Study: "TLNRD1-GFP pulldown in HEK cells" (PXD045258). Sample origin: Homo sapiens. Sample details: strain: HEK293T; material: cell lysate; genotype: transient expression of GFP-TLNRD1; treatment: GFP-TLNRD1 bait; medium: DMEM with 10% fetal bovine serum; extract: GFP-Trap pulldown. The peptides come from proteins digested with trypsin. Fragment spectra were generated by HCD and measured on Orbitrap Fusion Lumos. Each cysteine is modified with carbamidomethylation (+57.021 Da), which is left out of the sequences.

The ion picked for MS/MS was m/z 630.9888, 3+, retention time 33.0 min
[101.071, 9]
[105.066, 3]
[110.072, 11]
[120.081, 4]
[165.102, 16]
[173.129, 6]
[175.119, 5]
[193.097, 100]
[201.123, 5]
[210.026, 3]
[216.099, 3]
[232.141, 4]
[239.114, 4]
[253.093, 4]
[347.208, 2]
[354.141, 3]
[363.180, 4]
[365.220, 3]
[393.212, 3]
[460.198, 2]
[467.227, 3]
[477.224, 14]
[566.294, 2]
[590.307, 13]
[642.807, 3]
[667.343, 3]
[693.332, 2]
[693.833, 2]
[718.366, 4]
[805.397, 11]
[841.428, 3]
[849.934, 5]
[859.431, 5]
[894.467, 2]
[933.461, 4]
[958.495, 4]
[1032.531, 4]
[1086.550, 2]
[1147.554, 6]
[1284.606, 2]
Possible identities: unassigned